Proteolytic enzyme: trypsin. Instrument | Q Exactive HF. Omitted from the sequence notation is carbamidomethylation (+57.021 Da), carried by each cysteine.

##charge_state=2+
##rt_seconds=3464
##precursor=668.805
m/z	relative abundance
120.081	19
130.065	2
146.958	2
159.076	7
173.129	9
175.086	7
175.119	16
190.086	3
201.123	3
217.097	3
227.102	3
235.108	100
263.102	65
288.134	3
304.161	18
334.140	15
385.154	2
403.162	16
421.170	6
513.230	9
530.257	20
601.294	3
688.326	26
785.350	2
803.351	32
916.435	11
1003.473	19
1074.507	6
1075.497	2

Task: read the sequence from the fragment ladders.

Precursor m/z 668.805, charge 2+, neutral mass 1335.595 Da.

y-ion ladder, read starting at the C-terminus, from H2O plus a proton (19.018):
y1 175.119: +156.101 = R
y2 304.161: +129.042 = E
y4 530.257: +226.096 = a gap, perhaps E + P
y5 601.294: +71.037 = A
y6 688.326: +87.032 = S
y7 803.351: +115.025 = D
y8 916.435: +113.084 = L/I
y9 1003.473: +87.038 = S
y10 1074.507: +71.034 = A
What is left from the last y ion to MH+: 262.10 = a gap, perhaps D + F, or M + M

The b ions, taken from the N-terminus, build up from a proton (1.007):
b2 263.102: +262.095 = a gap, perhaps D + F, or M + M
b3 334.140: +71.038 = A
b4 421.170: +87.030 = S

That gives (262.095 Da)ASLDSA(226.096 Da)ER; these steps do not settle the rest. L stands for leucine or isoleucine, which have the same mass.

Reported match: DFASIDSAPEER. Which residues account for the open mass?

DF accounts for the 262.095 gap (calc. 262.095).
PE accounts for the 226.096 gap (calc. 226.095).
Total: 1335.594 Da calculated, 1335.595 Da from the precursor.

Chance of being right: 0.99
Fragment ions: immonium F at 120.08, AS internal at 159.08, SI-CO internal at 173.13, y1 at 175.12, SI internal at 201.12, PE internal at 227.10, a2 at 235.11, b2 at 263.10, y2 at 304.16, b3 at 334.14, b4-H2O at 403.16, b4 at 421.17, y4-NH3 at 513.23, y4 at 530.26, y5 at 601.29, y6 at 688.33, y7 at 803.35, y8 at 916.44, y9 at 1003.47, y10 at 1074.51